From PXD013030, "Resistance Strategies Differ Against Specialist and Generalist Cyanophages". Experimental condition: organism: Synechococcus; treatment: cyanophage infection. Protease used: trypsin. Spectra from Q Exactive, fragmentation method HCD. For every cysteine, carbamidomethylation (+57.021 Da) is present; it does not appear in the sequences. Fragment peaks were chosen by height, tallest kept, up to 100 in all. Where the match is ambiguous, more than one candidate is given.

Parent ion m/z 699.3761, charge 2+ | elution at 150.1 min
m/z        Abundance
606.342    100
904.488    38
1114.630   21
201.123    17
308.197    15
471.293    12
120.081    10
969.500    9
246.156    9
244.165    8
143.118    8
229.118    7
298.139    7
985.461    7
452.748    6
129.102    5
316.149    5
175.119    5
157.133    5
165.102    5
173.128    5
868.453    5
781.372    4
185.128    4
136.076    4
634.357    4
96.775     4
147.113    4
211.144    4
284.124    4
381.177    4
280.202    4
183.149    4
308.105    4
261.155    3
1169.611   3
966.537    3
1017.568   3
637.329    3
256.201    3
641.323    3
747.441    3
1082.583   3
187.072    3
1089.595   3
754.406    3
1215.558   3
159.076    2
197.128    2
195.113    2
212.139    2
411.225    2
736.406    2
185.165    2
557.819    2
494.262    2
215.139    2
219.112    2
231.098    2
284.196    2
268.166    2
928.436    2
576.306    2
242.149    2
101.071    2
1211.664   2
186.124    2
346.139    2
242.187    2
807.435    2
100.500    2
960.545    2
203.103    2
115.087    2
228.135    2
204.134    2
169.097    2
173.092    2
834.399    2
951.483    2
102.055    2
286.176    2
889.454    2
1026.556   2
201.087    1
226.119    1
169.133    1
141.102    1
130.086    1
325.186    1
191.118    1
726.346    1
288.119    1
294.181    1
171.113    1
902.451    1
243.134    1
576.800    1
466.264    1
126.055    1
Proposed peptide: DAPPLPAVYVEAR [0.99]
Modified residues: none
Monoisotopic mass: 1396.7351 Da
Error: +1.8 ppm
Neutral mass: 1396.738 Da
Residues whose order the peaks leave open: D1-A2, Y9-E11
Ions assigned: y1 at 175.119, y2 at 246.156, y5 at 637.329, y6 at 736.406, y7 at 807.435, y8 at 904.488, y8(2+) at 452.748, y9 at 1017.568, y10 at 1114.630, y10(2+) at 557.819, y11 at 1211.664, y11(2+) at 606.342, b2 at 187.072, b3 at 284.124, b4 at 381.177, b5 at 494.262, a2 at 159.076, a5 at 466.264, internal-AP-28 at 141.102, internal-AV-28 at 143.118, internal-AP at 169.097, internal-AV at 171.113, internal-EA-28 at 173.092, internal-PL-28 at 183.149, internal-PP at 195.113, internal-EA at 201.087, internal-VE-28 at 201.123, internal-PL at 211.144, internal-VE at 229.118, internal-PAV at 268.166, internal-PPL at 308.197, Imm-E at 102.055, Imm-Y at 136.076